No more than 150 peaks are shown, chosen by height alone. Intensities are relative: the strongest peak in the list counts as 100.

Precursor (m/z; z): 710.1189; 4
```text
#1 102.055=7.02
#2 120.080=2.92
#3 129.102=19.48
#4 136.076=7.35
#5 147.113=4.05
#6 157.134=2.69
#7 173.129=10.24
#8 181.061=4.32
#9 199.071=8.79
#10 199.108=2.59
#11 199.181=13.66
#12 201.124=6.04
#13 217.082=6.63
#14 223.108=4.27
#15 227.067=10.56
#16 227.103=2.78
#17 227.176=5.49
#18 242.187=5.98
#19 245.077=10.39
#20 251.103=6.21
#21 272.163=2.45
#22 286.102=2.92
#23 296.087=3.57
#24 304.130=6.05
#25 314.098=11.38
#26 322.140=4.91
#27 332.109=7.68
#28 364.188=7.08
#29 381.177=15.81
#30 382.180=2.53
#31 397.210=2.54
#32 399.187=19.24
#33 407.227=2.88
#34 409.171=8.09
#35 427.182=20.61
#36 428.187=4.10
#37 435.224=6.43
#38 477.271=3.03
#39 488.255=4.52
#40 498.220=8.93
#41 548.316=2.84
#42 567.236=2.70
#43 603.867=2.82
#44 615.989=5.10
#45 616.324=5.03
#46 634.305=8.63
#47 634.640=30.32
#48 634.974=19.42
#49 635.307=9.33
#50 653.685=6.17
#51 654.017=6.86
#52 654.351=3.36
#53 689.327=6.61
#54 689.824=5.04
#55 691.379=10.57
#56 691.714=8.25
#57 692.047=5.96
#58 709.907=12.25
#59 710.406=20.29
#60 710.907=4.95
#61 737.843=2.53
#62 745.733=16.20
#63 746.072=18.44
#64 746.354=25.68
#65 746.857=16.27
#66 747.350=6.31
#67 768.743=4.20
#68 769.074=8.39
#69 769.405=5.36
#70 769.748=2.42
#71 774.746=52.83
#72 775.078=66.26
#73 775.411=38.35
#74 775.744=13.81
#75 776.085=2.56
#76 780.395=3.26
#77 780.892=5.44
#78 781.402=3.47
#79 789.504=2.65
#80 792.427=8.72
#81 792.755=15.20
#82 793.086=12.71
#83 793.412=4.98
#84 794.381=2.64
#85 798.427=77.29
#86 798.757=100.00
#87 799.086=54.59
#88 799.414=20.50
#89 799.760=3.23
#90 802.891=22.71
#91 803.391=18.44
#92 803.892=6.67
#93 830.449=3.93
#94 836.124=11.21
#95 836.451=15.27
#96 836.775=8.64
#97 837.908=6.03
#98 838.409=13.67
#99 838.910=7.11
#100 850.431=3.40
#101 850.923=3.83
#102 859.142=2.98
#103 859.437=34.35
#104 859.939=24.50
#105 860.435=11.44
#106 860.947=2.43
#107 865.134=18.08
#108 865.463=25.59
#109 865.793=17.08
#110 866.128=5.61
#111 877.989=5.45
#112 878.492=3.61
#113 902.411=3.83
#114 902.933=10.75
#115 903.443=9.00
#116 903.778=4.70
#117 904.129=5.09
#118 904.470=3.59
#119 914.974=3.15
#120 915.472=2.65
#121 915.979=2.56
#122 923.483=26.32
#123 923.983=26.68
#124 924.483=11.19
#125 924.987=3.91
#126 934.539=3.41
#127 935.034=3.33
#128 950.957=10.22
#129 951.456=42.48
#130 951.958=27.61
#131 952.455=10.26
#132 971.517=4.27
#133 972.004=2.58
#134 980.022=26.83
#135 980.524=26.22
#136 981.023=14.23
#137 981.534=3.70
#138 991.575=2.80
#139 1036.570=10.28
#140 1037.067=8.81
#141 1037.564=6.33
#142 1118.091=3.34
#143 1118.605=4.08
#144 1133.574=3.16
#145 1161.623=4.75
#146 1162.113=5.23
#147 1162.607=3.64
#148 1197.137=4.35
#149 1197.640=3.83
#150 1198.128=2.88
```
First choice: EDSLASYILKILNGSEEMRKYSYK (confidence 0.99)
Monoisotopic mass: 2836.4317 Da | Precursor error: +5.2 ppm | Matched intensity: 70% | Bond coverage: 15 of 23 | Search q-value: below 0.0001 | Stretches of unproven order: E1-D2, G14-E17, M18-Y21, S22-Y23
Ions assigned:
- a1+, 102.055
- y1-H2O+, 129.102
- imm. Y, 136.076
- y1+, 147.113
- int. SL-CO, 173.129
- y3++, 199.108
- int. IL-CO, 199.181
- int. SL, 201.124
- a2+, 217.082
- int. SY-CO, 223.108
- b2-H2O+, 227.067
- int. IL, 227.176
- int. LK, 242.187
- b2+, 245.077
- int. SY, 251.103
- int. SLA, 272.163
- int. ASY-H2O, 304.130
- b3-H2O+, 314.098
- int. ASY, 322.140
- b3+, 332.109
- int. SYI, 364.188
- y3+, 397.210
- b4-H2O+, 427.182
- b4-H2O+ iso1, 428.187
- int. LASY, 435.224
- int. SYIL, 477.271
- y7++, 488.255
- b5-H2O+, 498.220
- y15+++, 615.989
- y15+++ iso1, 616.324
- y16+++, 653.685
- y16+++ iso1, 654.017
- y16+++ iso2, 654.351
- y11++, 689.327
- y11++ iso1, 689.824
- y17+++, 691.379
- y17+++ iso1, 691.714
- y17+++ iso2, 692.047
- y12-NH3++, 737.843
- y18+++, 745.733
- y18+++ iso1, 746.072
- y12++, 746.354
- y12++ iso1, 746.857
- y19+++, 774.746
- y19+++ iso1, 775.078
- y19+++ iso2, 775.411
- y19+++ iso3, 775.744
- y13-NH3++, 794.381
- y20+++, 798.427
- y20+++ iso1, 798.757
- y20+++ iso2, 799.086
- y20+++ iso3, 799.414
- y13++, 802.891
- y13++ iso1, 803.391
- y13++ iso2, 803.892
- y21+++, 836.124
- y21+++ iso1, 836.451
- y14-H2O++, 850.431
- y14++, 859.437
- y14++ iso1, 859.939
- y14++ iso2, 860.435
- y22+++, 865.134
- y22+++ iso1, 865.463
- y22+++ iso2, 865.793
- y22+++ iso3, 866.128
- y15-NH3++, 914.974
- y15-NH3++ iso1, 915.472
- y15-NH3++ iso2, 915.979
- y15++, 923.483
- y15++ iso1, 923.983
- y15++ iso2, 924.483
- y15++ iso3, 924.987
- y16-NH3++, 971.517
- y16++, 980.022
- y16++ iso1, 980.524
- y16++ iso2, 981.023
- y17++, 1036.570
- y17++ iso1, 1037.067
- y17++ iso2, 1037.564
- y18++, 1118.091
- y19++, 1161.623
- y20++, 1197.137
- y20++ iso1, 1197.640

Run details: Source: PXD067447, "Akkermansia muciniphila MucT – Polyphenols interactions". Biological source: Akkermansia muciniphila ATCC BAA-835. Sample details: strain: MucT (ATCC BAA-835); material: cells; medium: basal medium; treatment: vehicle control; time: 12 h. Protein digestion was performed with trypsin. Acquired on Orbitrap Exploris 480 with HCD.